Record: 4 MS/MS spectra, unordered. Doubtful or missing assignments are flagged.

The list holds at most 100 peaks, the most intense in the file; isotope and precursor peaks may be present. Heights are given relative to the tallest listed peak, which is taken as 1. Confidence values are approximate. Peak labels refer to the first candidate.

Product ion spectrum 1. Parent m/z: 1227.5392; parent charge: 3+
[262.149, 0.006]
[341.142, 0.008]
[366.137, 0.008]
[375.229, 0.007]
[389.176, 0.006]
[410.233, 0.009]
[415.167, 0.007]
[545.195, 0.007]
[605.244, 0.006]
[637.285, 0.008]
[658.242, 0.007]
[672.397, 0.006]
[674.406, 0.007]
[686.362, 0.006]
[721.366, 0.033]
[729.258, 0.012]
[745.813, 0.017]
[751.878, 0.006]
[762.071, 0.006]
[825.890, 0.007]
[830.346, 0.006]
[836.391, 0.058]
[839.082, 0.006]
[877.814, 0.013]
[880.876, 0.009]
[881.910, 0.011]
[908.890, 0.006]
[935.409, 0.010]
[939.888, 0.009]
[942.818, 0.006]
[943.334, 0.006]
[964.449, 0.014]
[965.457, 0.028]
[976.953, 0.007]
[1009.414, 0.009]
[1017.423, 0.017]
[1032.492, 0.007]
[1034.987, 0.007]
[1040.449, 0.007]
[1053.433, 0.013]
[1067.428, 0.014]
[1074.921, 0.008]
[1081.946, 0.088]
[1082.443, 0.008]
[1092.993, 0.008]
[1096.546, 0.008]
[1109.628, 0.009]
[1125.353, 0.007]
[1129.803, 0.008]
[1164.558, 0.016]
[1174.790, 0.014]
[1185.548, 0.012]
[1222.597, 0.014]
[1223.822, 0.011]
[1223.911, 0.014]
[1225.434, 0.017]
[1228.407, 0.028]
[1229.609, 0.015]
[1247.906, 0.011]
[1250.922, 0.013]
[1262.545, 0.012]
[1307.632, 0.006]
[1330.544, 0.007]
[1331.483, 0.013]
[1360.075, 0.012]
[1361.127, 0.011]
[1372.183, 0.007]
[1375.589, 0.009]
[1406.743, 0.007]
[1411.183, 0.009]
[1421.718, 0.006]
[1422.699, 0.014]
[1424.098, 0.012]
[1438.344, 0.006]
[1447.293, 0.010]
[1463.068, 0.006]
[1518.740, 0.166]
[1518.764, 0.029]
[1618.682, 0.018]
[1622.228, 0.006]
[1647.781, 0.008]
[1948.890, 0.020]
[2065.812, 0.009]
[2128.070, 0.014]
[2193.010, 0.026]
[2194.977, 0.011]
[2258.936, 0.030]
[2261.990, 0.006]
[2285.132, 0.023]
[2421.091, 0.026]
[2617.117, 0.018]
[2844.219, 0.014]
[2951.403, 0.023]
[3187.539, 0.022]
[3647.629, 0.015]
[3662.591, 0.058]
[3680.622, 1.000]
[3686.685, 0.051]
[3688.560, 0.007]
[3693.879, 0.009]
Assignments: 262.149 y2 +SR | 375.229 y3 +L | 721.366 y6 +SMQ | 836.391 y7 +N(deam) | 964.449 y8 +Q | 1518.740 y13 | 1647.781 y14 +E | 881.910 y15^2 +D | 1948.890 y16 +W | 2421.091 y21 | 1618.682 b13 | 1017.423 b17^2 | 1081.946 b18^2 +E | 3680.622 parent | 1082.443 b18^2 M+1
Sequences that fit:
1. GGYYYYHNLETQEGGWDEPPNFVQN(deam)SMQLSR | 85%
Elemental formula: C164H226N42O54S

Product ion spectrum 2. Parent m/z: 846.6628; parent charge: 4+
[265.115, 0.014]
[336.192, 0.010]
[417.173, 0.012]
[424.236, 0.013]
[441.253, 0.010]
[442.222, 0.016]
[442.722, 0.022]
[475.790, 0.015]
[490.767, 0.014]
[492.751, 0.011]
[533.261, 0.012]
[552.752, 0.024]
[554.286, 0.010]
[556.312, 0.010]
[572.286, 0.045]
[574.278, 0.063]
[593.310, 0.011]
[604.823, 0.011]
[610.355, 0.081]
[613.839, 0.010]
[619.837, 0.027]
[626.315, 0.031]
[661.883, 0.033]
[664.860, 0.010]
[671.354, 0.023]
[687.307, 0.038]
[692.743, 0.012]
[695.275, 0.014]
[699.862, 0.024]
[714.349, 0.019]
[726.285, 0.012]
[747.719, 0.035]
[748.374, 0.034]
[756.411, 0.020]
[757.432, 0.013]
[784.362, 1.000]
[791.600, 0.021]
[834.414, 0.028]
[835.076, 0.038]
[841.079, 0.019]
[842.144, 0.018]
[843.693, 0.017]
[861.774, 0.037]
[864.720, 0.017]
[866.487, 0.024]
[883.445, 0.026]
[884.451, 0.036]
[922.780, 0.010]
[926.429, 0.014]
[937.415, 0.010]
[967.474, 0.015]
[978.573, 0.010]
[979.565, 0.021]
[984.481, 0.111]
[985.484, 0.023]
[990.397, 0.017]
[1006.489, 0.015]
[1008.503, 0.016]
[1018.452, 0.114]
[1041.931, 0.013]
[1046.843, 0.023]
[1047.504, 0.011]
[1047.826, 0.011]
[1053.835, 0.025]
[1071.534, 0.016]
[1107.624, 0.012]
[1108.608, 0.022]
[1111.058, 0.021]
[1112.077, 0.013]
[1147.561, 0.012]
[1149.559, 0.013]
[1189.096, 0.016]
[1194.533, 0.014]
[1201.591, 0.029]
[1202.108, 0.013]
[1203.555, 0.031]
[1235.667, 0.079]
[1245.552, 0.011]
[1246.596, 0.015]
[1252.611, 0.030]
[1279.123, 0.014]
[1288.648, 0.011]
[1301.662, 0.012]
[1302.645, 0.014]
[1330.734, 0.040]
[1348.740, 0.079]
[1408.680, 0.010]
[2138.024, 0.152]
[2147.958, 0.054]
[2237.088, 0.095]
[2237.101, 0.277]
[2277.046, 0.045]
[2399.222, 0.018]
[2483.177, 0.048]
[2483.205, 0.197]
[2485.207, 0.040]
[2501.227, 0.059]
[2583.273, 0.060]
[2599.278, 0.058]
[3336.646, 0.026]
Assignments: 572.286 y4 | 687.307 y5 +D | 784.362 y6 +P | 883.445 y7 +V | 442.222 y7^2 | 984.481 y8 +T | 492.751 y8^2 | 1147.561 y9 +Y | 574.278 y9^2 | 1246.596 y10 +V | 1018.452 y16^2 | 2277.046 y18 +QL | 1203.555 y19^2 +E | 610.355 b6 | 978.573 b10 | 1107.624 b11 +E | 1235.667 b12 +Q | 1348.740 b13 +L | 756.411 b14^2 +Y | 2138.024 b19 | 2237.088 b20 +V | 2501.227 b22 +YT | 834.414 b22^3 | 967.474 y8-17 | 1194.533 y19-18^2 | 424.236 b9-18^2 | 1330.734 b13-18 | 2483.205 b22-18 | 2583.273 b23-17 | 842.144 parent-18^4 | 626.315 int(PSALEQ) | 985.484 y8 M+1
Sequences that fit:
1. KVPDGLPSALEQLYMEHNN(deam)VYTVPDSYFR | 55%
2. KVPDGLPSALEQLYMEHN(deam)NVYTVPDSYFR | 30%
The fragments leave the site open.

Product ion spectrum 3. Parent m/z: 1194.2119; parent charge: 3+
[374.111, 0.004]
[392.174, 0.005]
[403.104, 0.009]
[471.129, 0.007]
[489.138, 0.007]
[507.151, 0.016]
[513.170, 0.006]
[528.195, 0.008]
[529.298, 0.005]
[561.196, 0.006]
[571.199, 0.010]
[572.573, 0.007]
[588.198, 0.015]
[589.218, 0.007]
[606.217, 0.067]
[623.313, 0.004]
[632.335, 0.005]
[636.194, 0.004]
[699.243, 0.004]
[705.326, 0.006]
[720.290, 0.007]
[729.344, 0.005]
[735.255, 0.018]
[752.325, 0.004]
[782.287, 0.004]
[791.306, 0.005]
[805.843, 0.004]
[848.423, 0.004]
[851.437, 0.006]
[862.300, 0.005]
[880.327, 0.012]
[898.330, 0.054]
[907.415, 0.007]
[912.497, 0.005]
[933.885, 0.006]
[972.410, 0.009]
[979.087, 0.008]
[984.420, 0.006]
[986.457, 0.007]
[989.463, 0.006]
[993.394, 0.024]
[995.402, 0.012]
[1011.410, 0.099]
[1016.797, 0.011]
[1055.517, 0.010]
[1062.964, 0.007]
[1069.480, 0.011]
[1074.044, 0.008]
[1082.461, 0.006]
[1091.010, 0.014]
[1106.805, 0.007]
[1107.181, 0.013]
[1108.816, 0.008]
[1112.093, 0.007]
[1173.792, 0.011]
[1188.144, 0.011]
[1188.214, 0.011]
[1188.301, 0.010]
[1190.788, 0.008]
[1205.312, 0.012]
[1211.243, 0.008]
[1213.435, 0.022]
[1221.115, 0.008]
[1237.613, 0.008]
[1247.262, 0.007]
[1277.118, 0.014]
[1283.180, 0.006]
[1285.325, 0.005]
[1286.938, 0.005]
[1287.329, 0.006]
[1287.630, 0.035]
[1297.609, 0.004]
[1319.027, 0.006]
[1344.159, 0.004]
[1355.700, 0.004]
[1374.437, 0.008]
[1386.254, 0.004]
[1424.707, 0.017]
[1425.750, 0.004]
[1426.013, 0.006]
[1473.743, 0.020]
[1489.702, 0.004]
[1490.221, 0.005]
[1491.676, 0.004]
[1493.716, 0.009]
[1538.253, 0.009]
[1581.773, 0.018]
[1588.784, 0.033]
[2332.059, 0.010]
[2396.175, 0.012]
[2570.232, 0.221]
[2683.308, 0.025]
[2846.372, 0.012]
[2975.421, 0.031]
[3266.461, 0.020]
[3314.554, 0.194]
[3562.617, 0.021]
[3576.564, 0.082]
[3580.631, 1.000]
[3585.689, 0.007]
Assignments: 632.335 y6 | 1473.743 y14 | 1588.784 y15 +N(deam) | 851.437 y16^2 +L | 1055.517 y20^2 | 2570.232 y24 | 2683.308 y25 +I | 2846.372 y26 +Y | 2975.421 y27 +E | 507.151 b5 | 606.217 b6 +V | 735.255 b7 +E | 898.330 b8 +Y | 1011.410 b9 +I | 1277.118 y24-17^2 | 489.138 b5-18 | 588.198 b6-18 | 880.327 b8-18 | 993.394 b9-18 | 1188.214 parent-18^3 | 3580.631 parent
Sequences that fit:
1. DGSC(cam)SVEYIPYEAGTYSLN(deam)VTYGGHQVPGSPFK | 55%

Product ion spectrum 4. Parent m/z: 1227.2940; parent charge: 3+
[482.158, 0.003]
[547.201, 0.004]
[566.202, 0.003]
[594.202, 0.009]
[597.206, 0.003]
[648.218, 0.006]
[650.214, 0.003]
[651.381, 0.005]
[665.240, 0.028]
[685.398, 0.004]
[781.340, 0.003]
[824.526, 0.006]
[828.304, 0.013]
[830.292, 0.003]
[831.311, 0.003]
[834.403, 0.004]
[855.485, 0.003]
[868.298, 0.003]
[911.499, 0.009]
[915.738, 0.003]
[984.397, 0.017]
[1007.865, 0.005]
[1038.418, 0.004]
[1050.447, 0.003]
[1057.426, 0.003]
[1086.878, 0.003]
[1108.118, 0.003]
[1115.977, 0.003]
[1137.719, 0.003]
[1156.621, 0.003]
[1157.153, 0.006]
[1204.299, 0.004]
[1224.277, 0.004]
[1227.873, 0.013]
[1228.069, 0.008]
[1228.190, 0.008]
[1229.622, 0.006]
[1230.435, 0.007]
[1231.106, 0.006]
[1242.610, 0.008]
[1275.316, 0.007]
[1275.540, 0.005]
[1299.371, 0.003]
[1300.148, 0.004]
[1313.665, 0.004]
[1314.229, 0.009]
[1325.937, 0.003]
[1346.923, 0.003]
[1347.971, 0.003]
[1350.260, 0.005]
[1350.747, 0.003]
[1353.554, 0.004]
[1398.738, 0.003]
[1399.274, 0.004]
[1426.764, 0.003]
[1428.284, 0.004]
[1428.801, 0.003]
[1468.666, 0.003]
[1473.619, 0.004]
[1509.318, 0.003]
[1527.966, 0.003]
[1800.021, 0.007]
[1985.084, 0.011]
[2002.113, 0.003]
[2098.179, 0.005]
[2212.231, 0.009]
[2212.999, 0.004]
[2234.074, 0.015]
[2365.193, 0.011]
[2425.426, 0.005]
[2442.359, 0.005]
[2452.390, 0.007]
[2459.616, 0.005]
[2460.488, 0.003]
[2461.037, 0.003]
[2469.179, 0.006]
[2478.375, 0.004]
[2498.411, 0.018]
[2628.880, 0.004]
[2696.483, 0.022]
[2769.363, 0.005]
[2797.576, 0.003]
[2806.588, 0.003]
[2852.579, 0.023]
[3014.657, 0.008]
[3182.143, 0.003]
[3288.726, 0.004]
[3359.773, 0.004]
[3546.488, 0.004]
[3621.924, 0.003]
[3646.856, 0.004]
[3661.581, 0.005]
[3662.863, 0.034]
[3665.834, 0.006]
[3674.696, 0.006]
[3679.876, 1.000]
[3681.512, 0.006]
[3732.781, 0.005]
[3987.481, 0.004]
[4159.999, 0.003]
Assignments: 911.499 y8 | 1985.084 y19 | 2098.179 y20 +L | 2212.231 y21 +N | 2696.483 y26 | 2852.579 y28 +GV | 594.202 b5 | 665.240 b6 +A | 828.304 b7 +Y | 984.397 b9 +GV | 1468.666 b14 | 2769.363 b27 | 648.218 b6-17 | 868.298 b8-17 | 3679.876 parent
Sequences that fit:
1. C(cys)VASNAYGVAQSVVNLSVHGPPTVSVLPEGPVWVK | 35%

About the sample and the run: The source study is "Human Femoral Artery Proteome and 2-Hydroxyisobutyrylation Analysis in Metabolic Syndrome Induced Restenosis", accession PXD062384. The origin of the sample is Homo sapiens. The study examines how metabolic syndrome relates to restenosis after stenting in peripheral arterial disease, profiling the proteome and lysine 2-hydroxyisobutyrylation (Khib) in human femoral artery tissue. Whole-proteome and Khib-modified peptide analyses were performed on restenotic vessels from patients with and without metabolic syndrome. Proteins were digested with trypsin. Note that the instrument was timsTOF Pro. Fragment peaks have been charge-reduced to 1+ wherever their charge could be determined.